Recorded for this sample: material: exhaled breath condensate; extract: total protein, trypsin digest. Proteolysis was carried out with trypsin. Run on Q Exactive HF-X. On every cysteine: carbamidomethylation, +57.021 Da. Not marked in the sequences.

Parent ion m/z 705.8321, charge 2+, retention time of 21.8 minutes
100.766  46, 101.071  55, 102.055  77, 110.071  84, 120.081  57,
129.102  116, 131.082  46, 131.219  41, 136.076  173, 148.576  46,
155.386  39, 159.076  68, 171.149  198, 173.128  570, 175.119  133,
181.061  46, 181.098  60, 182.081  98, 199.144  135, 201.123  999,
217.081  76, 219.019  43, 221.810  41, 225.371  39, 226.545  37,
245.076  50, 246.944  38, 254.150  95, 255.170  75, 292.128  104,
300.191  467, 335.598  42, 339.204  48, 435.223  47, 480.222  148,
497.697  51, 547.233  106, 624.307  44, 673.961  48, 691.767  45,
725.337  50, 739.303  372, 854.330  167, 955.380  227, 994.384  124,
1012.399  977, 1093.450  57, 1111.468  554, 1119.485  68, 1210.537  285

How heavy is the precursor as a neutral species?
It comes to 1409.650 Da, via (m/z − 1.00728) × 2.

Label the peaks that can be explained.
175.12 y1, 480.22 y4, 739.30 y7, 854.33 y8, 955.38 y9, 1012.40 y10, 1111.47 y11, 1210.54 y12, 201.12 b2, 300.19 b3, 994.38 y10-H2O, 497.70 y10-H2O 2+, 1093.45 y11-H2O, 547.23 y11-H2O 2+, 173.13 a2, 131.08 int(GT-CO), 159.08 int(GT), 171.15 int(VV-CO), 199.14 int(VV), 217.08 int(TD)

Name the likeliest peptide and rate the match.
TVVVGTDGSDSSMR
Match confidence: 0.99

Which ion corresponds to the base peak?
m/z 201.123 corresponds to b2, i.e. the first 2 residues (TV), charge 1+.

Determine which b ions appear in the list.
b2 and b3.

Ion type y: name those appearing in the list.
y1, y4, y7, y8, y9, y10, y11 and y12.

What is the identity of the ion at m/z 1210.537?
The peak at m/z 1210.537 is assigned to y12, which represents the last 12 residues (VVGTDGSDSSMR), charge 1+.